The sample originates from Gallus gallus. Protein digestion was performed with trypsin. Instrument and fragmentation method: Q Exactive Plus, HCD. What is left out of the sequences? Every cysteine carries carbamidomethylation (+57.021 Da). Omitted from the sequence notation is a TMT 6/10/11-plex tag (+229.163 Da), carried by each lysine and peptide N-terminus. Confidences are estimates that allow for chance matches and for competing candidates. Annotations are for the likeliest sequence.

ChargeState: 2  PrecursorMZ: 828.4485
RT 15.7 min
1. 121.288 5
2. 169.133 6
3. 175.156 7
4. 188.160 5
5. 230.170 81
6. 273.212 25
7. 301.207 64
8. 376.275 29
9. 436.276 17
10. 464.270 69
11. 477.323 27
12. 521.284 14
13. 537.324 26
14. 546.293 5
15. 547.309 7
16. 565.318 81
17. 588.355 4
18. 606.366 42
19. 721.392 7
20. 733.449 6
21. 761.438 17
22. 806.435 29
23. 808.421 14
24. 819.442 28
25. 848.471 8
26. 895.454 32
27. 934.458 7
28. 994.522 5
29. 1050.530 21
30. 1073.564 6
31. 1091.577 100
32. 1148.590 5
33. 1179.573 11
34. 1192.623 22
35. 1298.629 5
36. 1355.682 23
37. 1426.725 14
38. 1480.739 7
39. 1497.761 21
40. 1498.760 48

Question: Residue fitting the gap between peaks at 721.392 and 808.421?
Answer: Peak-to-peak difference 87.029; matches serine (S), residue mass 87.032.

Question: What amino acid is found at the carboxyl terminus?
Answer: K, lysine.

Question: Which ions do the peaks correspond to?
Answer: y1 = 376.275, y2 = 477.323, y3 = 606.366, y4 = 721.392, y5 = 808.421, y6 = 895.454, y7 = 994.522, y8 = 1091.577, y8++ = 546.293, y9 = 1192.623, y10 = 1355.682, b1 = 301.207, b2 = 464.270, b3 = 565.318, b5 = 761.438, b6 = 848.471, b8 = 1050.530, b9 = 1179.573, y3-H2O = 588.355, y8-H2O = 1073.564, b3-H2O = 547.309, a1 = 273.212, a2 = 436.276, a3 = 537.324, a5 = 733.449, precursor-H2O++ = 819.442, cleaved tag = 230.170

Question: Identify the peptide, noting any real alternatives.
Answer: AYTPVSSDETK
Reliability: 99%

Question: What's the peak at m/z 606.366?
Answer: The peak at m/z 606.366 is the ion y3, which here means the last 3 residues (ETK), charge 1+.